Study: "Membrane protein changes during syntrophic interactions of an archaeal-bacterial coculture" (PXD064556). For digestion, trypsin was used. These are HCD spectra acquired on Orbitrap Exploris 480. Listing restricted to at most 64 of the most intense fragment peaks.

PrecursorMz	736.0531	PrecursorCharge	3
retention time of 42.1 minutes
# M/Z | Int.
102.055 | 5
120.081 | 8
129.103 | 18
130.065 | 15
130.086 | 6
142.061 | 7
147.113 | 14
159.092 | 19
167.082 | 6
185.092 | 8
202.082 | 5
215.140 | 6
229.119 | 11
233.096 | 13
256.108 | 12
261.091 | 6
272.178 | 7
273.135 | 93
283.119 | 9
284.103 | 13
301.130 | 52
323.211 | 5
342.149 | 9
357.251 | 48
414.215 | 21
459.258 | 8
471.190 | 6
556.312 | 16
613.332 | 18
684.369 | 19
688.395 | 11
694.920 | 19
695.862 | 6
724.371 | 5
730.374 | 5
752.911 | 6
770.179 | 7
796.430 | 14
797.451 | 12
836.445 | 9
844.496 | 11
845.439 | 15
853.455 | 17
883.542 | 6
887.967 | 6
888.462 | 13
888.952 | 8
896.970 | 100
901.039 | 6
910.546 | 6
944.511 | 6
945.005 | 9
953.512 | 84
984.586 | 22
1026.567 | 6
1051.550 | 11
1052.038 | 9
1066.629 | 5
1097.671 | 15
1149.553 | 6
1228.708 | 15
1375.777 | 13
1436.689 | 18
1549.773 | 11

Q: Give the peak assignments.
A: 147.113 (y1+), 357.251 (y3+), 883.542 (y7+), 984.586 (y8+), 1097.671 (y9+), 1228.708 (y10+), 1375.777 (y11+), 688.395 (y11++), 752.911 (y12++), 796.430 (y13++), 853.455 (y14++), 896.970 (y15++), 953.512 (y16++), 301.130 (b2+), 414.215 (b3+), 129.103 (y1-H2O+), 130.086 (y1-NH3+), 887.967 (y15-H2O++), 888.462 (y15-NH3++), 944.511 (y16-H2O++), 945.005 (y16-NH3++), 283.119 (b2-H2O+), 284.103 (b2-NH3+), 273.135 (a2+), 730.374 (parent-NH3+++), 202.082 (int SN), 215.140 (int LT), 102.055 (Imm-E), 120.081 (Imm-F), 159.092 (Imm-W)

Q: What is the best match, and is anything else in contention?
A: NWISNSEFMLTQRLEPLK, 99%

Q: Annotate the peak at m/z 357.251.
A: The annotation at m/z 357.251 is y3+, which stands for the last 3 residues (PLK), charge 1+.

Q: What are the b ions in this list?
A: b2 and b3.